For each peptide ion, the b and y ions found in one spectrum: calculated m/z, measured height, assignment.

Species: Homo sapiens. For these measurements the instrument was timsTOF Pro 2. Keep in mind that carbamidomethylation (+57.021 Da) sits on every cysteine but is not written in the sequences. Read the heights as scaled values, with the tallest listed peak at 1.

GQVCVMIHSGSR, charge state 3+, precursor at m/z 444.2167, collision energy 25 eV
272.135,0.68 = y5++
319.172,0.42 = y3
394.198,0.63 = y7++
406.204,0.55 = y4
443.732,0.57 = y8++
523.747,0.53 = y9++
543.263,1.00 = y5
544.255,0.68 = b5
573.281,0.78 = y10++
656.347,0.37 = y6
787.388,0.74 = y7
788.379,0.04 = b7
886.456,0.46 = y8
1046.487,0.23 = y9

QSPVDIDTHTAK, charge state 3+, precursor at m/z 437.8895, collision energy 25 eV
336.669,0.97 = y6++
450.725,0.53 = y8++
456.257,0.49 = y4
500.259,1.00 = y9++
548.785,0.65 = y10++
557.304,0.73 = y5
592.301,0.06 = y11++
672.331,0.77 = y6
785.415,0.35 = y7
900.442,0.38 = y8

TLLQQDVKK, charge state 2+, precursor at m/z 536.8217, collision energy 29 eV
215.139,0.40 = b2
328.223,0.41 = b3
699.367,0.10 = b6
745.420,1.00 = y6
798.436,0.24 = b7
858.504,1.00 = y7
926.531,0.19 = b8
971.588,0.34 = y8

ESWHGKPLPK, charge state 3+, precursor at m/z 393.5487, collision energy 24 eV
244.166,0.79 = y2
388.742,1.00 = y7++
454.302,0.36 = y4
481.782,0.77 = y8++
525.298,0.58 = y9++
597.242,0.67 = b5
639.419,0.56 = y6
776.478,0.61 = y7

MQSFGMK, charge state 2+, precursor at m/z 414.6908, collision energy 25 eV
260.106,0.52 = b2
335.175,0.45 = y3
482.243,0.23 = y4
569.275,1.00 = y5
697.334,0.46 = y6

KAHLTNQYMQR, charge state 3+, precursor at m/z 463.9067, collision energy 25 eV
303.178,0.88 = y2
333.190,0.87 = b6++
337.198,0.68 = b3
397.219,1.00 = b7++
434.218,0.82 = y3
450.282,0.46 = b4
470.719,0.64 = y7++
551.330,0.43 = b5
595.790,0.85 = y9++
597.281,0.56 = y4
631.309,0.75 = y10++
665.373,0.68 = b6
725.340,0.46 = y5
793.432,0.40 = b7

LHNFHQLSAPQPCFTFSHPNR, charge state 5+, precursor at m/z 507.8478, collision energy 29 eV
251.150,0.65 = b2
386.215,0.58 = y3
389.193,1.00 = b6++
523.274,0.76 = y4
610.306,0.48 = y5
695.820,0.56 = y11++
757.374,0.37 = y6
858.422,0.85 = y7
1005.490,0.31 = y8
1165.521,0.41 = y9

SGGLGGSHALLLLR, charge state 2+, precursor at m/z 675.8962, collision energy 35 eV
401.287,1.00 = y3
429.209,0.32 = b6
514.371,0.77 = y4
516.241,0.56 = b7
627.455,0.35 = y5
698.492,0.60 = y6
724.337,0.24 = b9
835.551,0.83 = y7
837.421,0.46 = b10
922.583,0.55 = y8
950.505,0.75 = b11
979.605,0.38 = y9
1036.626,0.43 = y10
1176.674,0.41 = b13

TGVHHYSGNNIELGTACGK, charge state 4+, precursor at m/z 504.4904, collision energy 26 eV
364.165,0.42 = y3
391.683,1.00 = b7++
420.193,0.73 = b8++
435.202,0.45 = y4
477.215,0.71 = b9++
532.263,0.40 = b5
534.236,0.77 = b10++
536.250,0.35 = y5
590.778,0.53 = b11++
593.271,0.98 = y6
655.300,0.57 = b12++
695.326,0.51 = b6
706.355,0.70 = y7
782.358,0.56 = b7
835.398,0.53 = y8
839.379,0.34 = b8
953.422,0.28 = b9
1067.465,0.46 = b10